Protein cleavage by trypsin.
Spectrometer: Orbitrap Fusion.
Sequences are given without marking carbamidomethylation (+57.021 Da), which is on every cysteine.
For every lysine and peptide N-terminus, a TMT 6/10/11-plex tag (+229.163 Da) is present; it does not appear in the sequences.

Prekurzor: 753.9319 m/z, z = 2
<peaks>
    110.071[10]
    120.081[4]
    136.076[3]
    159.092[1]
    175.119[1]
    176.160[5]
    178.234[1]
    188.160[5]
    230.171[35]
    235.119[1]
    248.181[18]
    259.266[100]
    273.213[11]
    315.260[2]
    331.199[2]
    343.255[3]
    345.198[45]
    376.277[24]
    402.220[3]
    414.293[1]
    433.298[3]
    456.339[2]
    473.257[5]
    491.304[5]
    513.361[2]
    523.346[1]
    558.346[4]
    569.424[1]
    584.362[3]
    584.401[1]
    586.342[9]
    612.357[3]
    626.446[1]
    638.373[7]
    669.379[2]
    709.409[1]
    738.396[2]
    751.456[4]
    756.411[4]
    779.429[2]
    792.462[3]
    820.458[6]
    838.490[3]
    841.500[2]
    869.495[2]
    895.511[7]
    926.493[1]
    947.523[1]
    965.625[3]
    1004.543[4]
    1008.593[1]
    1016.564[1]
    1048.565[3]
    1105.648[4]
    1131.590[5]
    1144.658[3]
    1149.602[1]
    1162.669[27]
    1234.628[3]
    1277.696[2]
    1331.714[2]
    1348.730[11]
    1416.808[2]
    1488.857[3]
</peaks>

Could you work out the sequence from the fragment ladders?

Precursor neutral mass is 1505.849 Da (m/z 753.9319, charge state 2+).

Take water plus a proton (19.018) as the start and read the y series from the C-terminus:
y1 376.277: +357.259 = K(+229.16)
y2 491.304: +115.027 = D
y3 638.373: +147.069 = F
y4 751.456: +113.083 = L/I
y5 838.490: +87.034 = S
y6 895.511: +57.021 = G
y7 1008.593: +113.082 = L/I
y8 1105.648: +97.055 = P
y9 1162.669: +57.021 = G
From the final y ion to the whole peptide (MH+): 344.19 = D with the terminal +229.16

Starting from a proton (1.007), the b series reads from the N-terminus:
b1 345.198: +344.191 = D with the terminal +229.16
b2 402.220: +57.022 = G
b4 612.357: +210.137 = possibly L/I + P
b5 669.379: +57.022 = G
b6 756.411: +87.032 = S
b7 869.495: +113.084 = L/I
b8 1016.564: +147.069 = F
b9 1131.590: +115.026 = D
Between the last b ion and the whole peptide (MH+ - H2O): 357.26 = K(+229.16)

Result: DGPLGSLFDK, 1505.850 Da (calculated). The mass differences alone cannot distinguish L from I.

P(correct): 0.99
Marked peaks: 120.08 imm. F, 230.17 tag ion, 345.20 b1+, 376.28 y1+, 402.22 b2+, 491.30 y2+, 584.36 a4+, 612.36 b4+, 638.37 y3+, 669.38 b5+, 738.40 b6-H2O+, 751.46 y4+, 756.41 b6+, 838.49 y5+, 841.50 a7+, 869.50 b7+, 895.51 y6+, 1008.59 y7+, 1016.56 b8+, 1105.65 y8+, 1131.59 b9+, 1144.66 y9-H2O+, 1162.67 y9+